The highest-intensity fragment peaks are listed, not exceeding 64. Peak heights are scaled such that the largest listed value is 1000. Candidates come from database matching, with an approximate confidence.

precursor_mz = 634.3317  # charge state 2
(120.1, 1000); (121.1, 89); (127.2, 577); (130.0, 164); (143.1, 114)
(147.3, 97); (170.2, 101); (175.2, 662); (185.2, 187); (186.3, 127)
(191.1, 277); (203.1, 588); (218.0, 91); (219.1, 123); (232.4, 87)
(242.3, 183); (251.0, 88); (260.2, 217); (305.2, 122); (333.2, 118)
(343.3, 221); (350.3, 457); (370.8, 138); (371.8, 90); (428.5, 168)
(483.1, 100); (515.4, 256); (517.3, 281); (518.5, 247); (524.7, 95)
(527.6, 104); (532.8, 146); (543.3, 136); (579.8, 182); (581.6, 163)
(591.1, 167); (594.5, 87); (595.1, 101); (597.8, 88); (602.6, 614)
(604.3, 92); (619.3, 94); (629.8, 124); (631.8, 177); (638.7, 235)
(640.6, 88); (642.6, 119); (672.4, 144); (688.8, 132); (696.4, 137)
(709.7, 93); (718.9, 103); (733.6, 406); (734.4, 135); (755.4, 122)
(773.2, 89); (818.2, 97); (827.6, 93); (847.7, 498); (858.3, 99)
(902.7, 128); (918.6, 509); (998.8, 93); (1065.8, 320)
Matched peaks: 147.3 -> y1 +K, 260.2 -> y2 +I, 515.4 -> y5 +AAL, 602.6 -> y6 +S, 733.6 -> y7 +M, 847.7 -> y8 +N, 918.6 -> y9 +A, 1065.8 -> y10 +F, 203.1 -> b2 +AM, 350.3 -> b3 +F, 242.3 -> y2-H2O, 185.2 -> b2-H2O, 517.3 -> b5-H2O, 175.2 -> a2, 120.1 -> F immonium, 734.4 -> y7 iso1
Likeliest peptide: AMFANMSAALIK
Match confidence: 0.99
Next best: nothing close
Modified residues: none | Elemental formula: C56H94N14O15S2 | Monoisotopic mass: 1266.6465 Da | Mass error: +1.9 ppm | Residues the ladder does not order: A1-M2, A8-L10

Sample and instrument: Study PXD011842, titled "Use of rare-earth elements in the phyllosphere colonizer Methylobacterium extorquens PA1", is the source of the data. The origin of the sample is Methylorubrum extorquens PA1. Experimental condition: strain: PA1; material: bacterial cells. The peptides result from digestion with trypsin. Precursors were fragmented using HCD; instrument: Orbitrap Fusion. Fragment m/z values are accurate only to about 0.5.